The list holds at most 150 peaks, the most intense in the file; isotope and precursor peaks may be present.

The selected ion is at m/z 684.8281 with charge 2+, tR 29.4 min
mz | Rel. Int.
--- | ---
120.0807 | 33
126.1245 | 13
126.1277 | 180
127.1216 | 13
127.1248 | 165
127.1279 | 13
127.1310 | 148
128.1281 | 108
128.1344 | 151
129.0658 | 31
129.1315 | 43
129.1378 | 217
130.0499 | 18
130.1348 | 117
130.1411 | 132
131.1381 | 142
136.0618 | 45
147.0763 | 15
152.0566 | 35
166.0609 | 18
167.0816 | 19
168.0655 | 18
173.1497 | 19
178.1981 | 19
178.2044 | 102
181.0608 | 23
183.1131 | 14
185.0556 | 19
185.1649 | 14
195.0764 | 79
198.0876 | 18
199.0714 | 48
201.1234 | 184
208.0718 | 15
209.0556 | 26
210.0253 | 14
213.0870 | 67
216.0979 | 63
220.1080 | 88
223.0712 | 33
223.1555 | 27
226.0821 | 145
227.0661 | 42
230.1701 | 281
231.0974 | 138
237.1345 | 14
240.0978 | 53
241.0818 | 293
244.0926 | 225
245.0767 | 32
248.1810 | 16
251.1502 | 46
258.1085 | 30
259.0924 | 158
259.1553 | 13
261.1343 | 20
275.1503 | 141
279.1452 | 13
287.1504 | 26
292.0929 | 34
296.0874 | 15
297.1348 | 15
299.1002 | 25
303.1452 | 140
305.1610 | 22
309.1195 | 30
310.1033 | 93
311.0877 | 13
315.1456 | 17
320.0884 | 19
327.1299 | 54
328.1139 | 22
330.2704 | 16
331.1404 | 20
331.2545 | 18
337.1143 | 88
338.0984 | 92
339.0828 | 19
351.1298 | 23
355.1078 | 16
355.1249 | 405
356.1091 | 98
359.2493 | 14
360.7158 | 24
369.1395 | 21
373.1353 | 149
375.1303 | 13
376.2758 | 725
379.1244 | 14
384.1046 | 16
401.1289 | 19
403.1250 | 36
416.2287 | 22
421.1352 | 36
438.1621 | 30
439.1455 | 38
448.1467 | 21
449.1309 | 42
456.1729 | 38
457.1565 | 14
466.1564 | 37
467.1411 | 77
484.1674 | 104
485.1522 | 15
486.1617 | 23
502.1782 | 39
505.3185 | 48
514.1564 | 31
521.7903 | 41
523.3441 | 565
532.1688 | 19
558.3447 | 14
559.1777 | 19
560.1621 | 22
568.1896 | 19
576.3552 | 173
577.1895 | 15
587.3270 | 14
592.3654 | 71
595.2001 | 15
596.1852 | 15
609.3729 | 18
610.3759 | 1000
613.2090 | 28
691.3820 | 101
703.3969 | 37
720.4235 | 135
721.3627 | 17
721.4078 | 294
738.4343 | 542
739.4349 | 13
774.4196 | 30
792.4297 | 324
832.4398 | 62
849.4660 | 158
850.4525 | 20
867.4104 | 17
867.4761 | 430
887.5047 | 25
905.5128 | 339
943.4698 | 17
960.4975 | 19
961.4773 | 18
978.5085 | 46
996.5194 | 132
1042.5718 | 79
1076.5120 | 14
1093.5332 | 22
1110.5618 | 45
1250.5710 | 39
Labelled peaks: immonium F 120.0807, tag reporter 126.1245, tag reporter 126.1277, tag reporter 127.1216, tag reporter 127.1248, tag reporter 127.1279, tag reporter 127.1310, tag reporter 128.1281, tag reporter 128.1344, tag reporter 129.1315, tag reporter 129.1378, tag reporter 130.1348, tag reporter 130.1411, tag reporter 131.1381, int(QS-H2O) 198.0876, int(QS) 216.0979, int(EN-H2O) 226.0821, intact tag 230.1701, a2 231.0974, int(EQ-H2O) 240.0978, b2-H2O 241.0818, int(EN) 244.0926, int(EQ) 258.1085, b2 259.0924, b3-H2O 355.1249, b3-NH3 356.1091, y1-NH3 359.2493, y4-H2O 2+ 360.7158, b3 373.1353, y1 376.2758, b4-H2O 484.1674, b4-NH3 485.1522, b4 502.1782, y2 523.3441, y3-H2O 592.3654, y3 610.3759, b5-H2O 613.2090, y4-H2O 720.4235, y4-NH3 721.4078, y4 738.4343, y4 isotope 739.4349, y5-H2O 849.4660, y5-NH3 850.4525, y5 867.4761, y6-H2O 978.5085, y6 996.5194, y7-NH3 1093.5332, y7 1110.5618
Rank 1: EENEEQSFK[TMT6plex]
Confidence: 99%
Next best: none
Precursor error: +0.6 ppm; Matched intensity: 65%; Bonds covered: 7 of 8; Protein match: Kinesin family member 13B (Kif13b, A0A286YCV9); Species: Mus musculus; Precursor neutral mass: 1367.642 Da

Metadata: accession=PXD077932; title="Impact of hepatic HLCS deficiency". Taxon: Mus musculus. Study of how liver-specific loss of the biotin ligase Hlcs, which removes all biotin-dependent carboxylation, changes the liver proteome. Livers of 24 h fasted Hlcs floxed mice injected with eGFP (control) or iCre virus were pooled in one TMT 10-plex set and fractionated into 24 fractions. Conditions of this sample: run type: fraction series; material: liver; genotype: Hlcs floxed; time: 24 h fasted; tmt mix: eGFP-injected control and iCre-injected Hlcs liver knockout; fraction: 18. Peptides were produced with trypsin as the protease. MS instrument: Orbitrap Fusion Lumos | fragmentation: HCD.